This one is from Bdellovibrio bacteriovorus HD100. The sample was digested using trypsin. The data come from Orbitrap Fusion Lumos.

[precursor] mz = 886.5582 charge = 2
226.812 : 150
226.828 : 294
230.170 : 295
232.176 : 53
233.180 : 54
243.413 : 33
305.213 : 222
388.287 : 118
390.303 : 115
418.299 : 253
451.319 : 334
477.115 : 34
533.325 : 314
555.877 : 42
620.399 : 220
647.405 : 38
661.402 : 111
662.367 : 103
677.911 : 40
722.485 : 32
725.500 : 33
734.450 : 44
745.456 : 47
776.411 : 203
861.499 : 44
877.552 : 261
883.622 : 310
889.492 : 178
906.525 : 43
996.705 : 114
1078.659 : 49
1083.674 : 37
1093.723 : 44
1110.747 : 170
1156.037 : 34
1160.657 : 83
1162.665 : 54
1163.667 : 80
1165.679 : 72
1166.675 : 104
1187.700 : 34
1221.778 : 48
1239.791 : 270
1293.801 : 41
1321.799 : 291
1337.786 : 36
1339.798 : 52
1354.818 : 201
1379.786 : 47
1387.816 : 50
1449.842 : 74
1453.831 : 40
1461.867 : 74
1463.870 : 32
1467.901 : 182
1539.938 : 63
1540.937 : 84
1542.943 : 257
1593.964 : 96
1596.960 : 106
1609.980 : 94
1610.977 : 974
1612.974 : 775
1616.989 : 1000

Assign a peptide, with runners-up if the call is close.
[TMTpro]-LDENLK[TMTpro]K[TMTpro]
Match confidence: very high
Could also be: n/a

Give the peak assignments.
451.319: y1; 883.622: y2; 996.705: y3; 1110.747: y4; 555.877: y4^2; 1239.791: y5; 620.399: y5^2; 1354.818: y6; 677.911: y6^2; 418.299: b1; 533.325: b2; 662.367: b3; 776.411: b4; 889.492: b5; 1321.799: b6; 661.402: b6^2; 1093.723: y4-NH3; 1221.778: y5-H2O; 1337.786: y6-NH3; 390.303: a1; 861.499: a5; 1293.801: a6; 877.552: precursor-H2O^2; 305.213: whole tag

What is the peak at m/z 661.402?
m/z 661.402 is b6^2: the first 6 residues (LDENLK), charge 2+.

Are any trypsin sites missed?
Cleavage was missed after K6, for a total of 1.

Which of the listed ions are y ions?
y1, y2, y3, y4, y5 and y6.